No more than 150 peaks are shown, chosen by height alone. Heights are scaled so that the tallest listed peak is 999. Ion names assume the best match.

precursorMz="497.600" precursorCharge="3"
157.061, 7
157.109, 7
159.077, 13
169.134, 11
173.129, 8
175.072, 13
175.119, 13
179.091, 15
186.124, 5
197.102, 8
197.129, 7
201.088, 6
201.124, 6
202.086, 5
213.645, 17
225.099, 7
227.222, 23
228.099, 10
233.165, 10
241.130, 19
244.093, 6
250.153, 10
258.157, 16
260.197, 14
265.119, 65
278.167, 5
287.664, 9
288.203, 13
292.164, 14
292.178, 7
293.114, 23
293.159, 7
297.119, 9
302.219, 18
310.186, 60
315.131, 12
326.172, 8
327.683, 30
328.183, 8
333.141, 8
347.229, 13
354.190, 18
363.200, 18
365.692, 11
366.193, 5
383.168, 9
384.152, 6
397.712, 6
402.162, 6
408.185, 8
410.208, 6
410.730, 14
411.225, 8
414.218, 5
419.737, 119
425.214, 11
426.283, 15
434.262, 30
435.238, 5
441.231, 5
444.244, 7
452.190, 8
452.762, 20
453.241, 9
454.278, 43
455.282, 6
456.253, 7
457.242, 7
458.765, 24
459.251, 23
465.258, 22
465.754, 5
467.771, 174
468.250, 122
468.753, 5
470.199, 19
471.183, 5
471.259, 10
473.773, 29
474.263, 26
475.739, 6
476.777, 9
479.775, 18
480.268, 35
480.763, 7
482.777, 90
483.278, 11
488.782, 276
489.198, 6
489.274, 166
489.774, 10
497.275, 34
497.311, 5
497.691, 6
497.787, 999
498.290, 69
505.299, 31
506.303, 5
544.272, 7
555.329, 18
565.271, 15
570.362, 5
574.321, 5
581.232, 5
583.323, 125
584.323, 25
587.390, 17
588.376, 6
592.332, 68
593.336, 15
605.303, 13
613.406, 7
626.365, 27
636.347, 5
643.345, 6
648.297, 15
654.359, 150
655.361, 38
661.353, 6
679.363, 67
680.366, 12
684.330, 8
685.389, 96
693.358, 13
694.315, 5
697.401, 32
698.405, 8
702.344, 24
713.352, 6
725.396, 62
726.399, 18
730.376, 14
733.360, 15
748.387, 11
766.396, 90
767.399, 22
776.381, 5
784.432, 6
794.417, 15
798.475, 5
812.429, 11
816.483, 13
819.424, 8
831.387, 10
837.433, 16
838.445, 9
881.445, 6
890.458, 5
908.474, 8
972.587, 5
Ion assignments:
m/z 260.197: y2
m/z 347.229: y3
m/z 434.262: y4
m/z 505.299: y5
m/z 592.332: y6
m/z 679.363: y7
m/z 766.396: y8
m/z 837.433: y9
m/z 908.474: y10
m/z 258.157: b2
m/z 454.278: b4
m/z 583.323: b5
m/z 292.164: b5^2
m/z 654.359: b6
m/z 327.683: b6^2
m/z 725.396: b7
m/z 363.200: b7^2
m/z 812.429: b8
m/z 574.321: y6-H2O
m/z 287.664: y6-H2O^2
m/z 661.353: y7-H2O
m/z 748.387: y8-H2O
m/z 819.424: y9-H2O
m/z 890.458: y10-H2O
m/z 241.130: b2-NH3
m/z 636.347: b6-H2O
m/z 794.417: b8-H2O
m/z 397.712: b8-H2O^2
m/z 881.445: b9-H2O
m/z 441.231: b9-H2O^2
m/z 426.283: a4
m/z 555.329: a5
m/z 626.365: a6
m/z 697.401: a7
m/z 784.432: a8
m/z 326.172: int PVE
m/z 333.141: int ASSS
m/z 328.183: b6^2 13C
m/z 455.282: b4 13C
m/z 506.303: y5 13C
m/z 584.323: b5 13C
m/z 593.336: y6 13C
m/z 655.361: b6 13C
m/z 680.366: y7 13C
m/z 698.405: a7 13C
m/z 726.399: b7 13C
m/z 767.399: y8 13C
Candidate peptides:
#1 TRPVEAASSSASSIK	secure, 99%
Modifications: none | Elemental formula: C61H107N19O24 | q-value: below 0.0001 | Organism: Danio rerio

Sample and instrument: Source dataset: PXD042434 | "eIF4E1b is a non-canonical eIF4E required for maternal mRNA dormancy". Organism: Danio rerio. The enzyme used for digestion was trypsin. Fragment ions were generated by HCD.